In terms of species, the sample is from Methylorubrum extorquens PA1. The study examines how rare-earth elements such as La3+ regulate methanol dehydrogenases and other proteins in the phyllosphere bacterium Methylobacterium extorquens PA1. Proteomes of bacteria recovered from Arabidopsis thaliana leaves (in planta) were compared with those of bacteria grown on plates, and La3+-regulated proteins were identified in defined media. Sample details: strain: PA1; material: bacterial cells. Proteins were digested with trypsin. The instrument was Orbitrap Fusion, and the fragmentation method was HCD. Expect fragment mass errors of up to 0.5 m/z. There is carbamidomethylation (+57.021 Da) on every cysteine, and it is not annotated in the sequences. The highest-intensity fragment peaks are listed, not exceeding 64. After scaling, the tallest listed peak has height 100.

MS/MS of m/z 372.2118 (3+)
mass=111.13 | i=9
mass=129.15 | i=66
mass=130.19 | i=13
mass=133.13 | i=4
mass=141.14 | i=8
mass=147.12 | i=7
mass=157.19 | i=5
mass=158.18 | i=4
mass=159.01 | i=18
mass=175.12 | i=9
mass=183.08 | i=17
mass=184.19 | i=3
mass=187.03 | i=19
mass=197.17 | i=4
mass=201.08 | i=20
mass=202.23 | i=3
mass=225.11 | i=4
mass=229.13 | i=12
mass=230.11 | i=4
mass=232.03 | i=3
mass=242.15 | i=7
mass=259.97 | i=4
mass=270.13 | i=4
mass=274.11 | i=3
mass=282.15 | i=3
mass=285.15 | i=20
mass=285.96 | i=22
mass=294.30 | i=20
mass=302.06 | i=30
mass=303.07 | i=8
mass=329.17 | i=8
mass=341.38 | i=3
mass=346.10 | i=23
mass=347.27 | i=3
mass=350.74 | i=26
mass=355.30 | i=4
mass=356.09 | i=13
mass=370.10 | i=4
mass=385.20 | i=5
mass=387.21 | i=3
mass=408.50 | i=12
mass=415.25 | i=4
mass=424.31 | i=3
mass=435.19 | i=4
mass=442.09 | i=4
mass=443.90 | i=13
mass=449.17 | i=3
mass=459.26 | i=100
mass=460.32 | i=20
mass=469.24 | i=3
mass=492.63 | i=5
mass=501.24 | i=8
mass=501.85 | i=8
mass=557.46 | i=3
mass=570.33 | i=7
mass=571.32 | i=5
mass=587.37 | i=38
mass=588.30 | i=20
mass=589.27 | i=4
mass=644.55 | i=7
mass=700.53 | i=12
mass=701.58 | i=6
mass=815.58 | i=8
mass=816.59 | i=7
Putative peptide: LDADLKLNGR [99%]
Modified residues: none; Formula: C47H83N15O16; Theoretical neutral mass: 1113.6142 Da; Intensity explained: 45%; Bonds covered: 8 of 9; From protein: Small ribosomal subunit protein uS2 (rpsB, A9W4G3); Neutral mass: 1113.614 Da; Residues the ladder does not order: N8-G9
Assigned peaks: 175.12: y1 | 201.08: a2 | 229.13: b2 | 282.15: b3-H2O | 294.30: y5++ | 346.10: y3 | 350.74: y6++ | 385.20: b7++ | 408.50: y7++ | 415.25: b4 | 443.90: y8++ | 459.26: y4 | 460.32: y4 M+1 | 501.24: y9++ | 587.37: y5 | 700.53: y6 | 701.58: y6 M+1 | 815.58: y7